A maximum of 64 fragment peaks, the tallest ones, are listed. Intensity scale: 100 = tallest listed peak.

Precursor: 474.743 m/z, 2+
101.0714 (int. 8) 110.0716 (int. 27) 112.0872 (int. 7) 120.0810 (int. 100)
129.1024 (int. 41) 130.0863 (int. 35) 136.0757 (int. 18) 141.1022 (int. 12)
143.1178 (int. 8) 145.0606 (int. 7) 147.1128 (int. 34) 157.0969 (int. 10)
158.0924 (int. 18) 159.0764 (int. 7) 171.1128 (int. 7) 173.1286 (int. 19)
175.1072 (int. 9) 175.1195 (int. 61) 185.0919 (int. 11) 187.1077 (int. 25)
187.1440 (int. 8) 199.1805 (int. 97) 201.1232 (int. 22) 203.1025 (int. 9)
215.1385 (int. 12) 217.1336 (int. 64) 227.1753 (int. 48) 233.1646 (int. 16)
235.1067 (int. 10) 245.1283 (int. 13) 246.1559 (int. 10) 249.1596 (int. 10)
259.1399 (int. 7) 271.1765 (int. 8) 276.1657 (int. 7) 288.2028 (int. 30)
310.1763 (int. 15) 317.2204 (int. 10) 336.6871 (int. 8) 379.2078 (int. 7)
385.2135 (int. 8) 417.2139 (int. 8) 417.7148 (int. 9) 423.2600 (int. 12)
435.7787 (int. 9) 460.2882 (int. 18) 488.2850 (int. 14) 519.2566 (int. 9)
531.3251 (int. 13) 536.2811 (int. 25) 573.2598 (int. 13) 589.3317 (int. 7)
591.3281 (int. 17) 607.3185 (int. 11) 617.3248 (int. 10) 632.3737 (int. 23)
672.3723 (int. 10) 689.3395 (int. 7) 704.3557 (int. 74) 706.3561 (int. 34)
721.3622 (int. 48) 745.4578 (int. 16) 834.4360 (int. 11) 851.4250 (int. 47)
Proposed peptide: PFSEAELR [confident, 99%]
Calculated mass: 947.4712 Da; Intensity explained: 34%; Cleavages seen: 6 of 7; From protein: FACT complex subunit Ssrp1 (Ssrp, Q05344); Protein positions: 288-295; Observed mass: 947.471 Da; Residues the ladder does not order: A5-E6
Fragment annotation: F immonium at 120.0810, y6 at 704.3557, a2 at 217.1336, y1 at 175.1195, y7 at 851.4250, y2 at 288.2028, y1-NH3 at 158.0924, y4 at 488.2850, b2 at 245.1283, y5 at 617.3248, y2-NH3 at 271.1765, y7-H2O^2 at 417.2139, R-NH3 immonium at 112.0872

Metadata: Sample species: Drosophila melanogaster. Digestion: trypsin. The fragmentation method was HCD, and the measurements were made on Q Exactive.